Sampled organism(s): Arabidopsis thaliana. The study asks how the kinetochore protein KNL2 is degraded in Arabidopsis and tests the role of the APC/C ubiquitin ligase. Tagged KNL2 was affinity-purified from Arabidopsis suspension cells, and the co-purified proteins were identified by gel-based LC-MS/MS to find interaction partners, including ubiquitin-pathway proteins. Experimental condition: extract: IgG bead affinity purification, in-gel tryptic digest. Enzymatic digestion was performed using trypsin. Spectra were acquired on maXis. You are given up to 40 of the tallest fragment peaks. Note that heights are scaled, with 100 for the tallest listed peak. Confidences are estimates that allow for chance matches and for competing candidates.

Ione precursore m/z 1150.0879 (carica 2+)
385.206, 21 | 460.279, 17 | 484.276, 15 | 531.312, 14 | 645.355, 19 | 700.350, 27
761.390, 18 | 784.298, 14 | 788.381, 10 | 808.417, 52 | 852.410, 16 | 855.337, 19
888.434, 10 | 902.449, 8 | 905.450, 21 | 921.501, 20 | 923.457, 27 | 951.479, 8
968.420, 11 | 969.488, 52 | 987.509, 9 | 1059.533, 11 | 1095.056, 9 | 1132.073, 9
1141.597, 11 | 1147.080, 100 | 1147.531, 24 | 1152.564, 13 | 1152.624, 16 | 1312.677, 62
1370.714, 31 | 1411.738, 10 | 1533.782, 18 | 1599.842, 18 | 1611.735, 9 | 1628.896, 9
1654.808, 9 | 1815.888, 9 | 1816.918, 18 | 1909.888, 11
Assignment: GVEVVSESTVYDLIYNAELAK
How sure: high
Alternatives: none close
Mods: none | Monoisotopic mass: 2298.1631 Da | Bonds covered: 10 of 20 | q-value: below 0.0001 | Observed mass: 2298.161 Da | Order not shown by the fragments: G1-V4, S6-E7, S8-T9, Y11-L13, E18-K21
Fragment annotation: 385.206 (b4); 460.279 (y4); 484.276 (b5); 531.312 (y5); 645.355 (y6); 700.350 (b7); 808.417 (y7); 888.434 (b9); 921.501 (y8); 969.488 (b10-H2O); 987.509 (b10); 1312.677 (y11); 1411.738 (y12); 1599.842 (y14); 1654.808 (b15); 1815.888 (y16)